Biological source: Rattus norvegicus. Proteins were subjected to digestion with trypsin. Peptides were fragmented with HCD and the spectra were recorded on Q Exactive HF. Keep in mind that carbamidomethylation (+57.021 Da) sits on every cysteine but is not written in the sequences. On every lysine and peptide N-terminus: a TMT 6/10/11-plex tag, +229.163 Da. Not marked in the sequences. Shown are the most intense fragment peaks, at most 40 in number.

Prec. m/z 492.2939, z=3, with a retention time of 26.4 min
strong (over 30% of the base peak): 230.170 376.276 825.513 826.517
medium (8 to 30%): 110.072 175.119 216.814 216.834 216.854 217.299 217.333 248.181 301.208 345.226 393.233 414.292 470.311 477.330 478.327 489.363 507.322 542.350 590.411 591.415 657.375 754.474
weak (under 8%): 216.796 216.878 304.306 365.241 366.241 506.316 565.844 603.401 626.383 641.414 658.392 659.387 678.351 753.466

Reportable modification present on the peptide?
No modifications to list.

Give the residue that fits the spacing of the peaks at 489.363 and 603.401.
Delta = 114.038; match: asparagine (N) (residue mass 114.043).

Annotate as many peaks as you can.
376.276 -> y1, 489.363 -> y2, 603.401 -> y3, 301.208 -> b1, 414.292 -> b2, 542.350 -> b3, 657.375 -> b4, 230.170 -> tag ion

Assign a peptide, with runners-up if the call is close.
#1 AIQDTNNLK, probability 0.99

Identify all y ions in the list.
y1, y2 and y3.

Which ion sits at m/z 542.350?
The m/z 542.350 peak is b3, meaning the first 3 residues (AIQ), charge 1+.